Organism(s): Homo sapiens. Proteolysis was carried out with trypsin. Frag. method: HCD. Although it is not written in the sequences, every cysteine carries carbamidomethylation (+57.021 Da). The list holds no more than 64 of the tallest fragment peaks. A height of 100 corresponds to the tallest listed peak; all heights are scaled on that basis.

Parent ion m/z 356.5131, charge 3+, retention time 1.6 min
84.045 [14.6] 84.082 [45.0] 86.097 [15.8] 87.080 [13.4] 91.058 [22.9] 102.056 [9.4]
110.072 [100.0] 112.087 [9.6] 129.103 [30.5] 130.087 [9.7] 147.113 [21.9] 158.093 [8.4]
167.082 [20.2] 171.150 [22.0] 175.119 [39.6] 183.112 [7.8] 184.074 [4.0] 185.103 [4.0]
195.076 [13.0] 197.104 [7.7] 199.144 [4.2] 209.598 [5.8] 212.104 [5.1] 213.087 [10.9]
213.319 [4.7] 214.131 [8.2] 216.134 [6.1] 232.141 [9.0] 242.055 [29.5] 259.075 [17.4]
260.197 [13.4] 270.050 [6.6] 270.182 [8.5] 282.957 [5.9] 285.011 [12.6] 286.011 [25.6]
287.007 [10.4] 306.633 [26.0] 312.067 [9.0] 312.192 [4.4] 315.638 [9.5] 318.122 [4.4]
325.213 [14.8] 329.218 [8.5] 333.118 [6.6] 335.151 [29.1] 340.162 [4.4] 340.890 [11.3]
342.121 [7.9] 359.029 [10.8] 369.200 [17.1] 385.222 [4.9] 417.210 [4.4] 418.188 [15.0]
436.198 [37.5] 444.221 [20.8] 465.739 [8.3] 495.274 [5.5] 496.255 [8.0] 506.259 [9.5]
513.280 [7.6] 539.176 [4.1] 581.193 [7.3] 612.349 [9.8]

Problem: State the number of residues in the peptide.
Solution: Peptide length = 9 residues.

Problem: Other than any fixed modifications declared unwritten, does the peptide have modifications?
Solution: Nope.

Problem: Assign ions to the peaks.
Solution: y1 +R (175.12), y2 +G (232.14), y3 +H (369.20), y3++ (185.10), y4 +H (506.26), y7++ +NNV (417.21), y8++ +P (465.74), y1-NH3 (158.09), y2-H2O (214.13), imm(H) (110.07), imm(R-NH3) (112.09)

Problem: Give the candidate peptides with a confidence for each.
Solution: HPNNVHHGR (confidence 0.99)

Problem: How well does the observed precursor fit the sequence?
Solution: Calculated m/z 356.5129 implies an error of +0.5 ppm.

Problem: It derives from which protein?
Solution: Adhesion G protein-coupled receptor A2 (ADGRA2, Q96PE1), residues 1172 to 1180.

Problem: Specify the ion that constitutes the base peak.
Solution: You are looking at imm(H) at m/z 110.072, which corresponds to the immonium ion of histidine.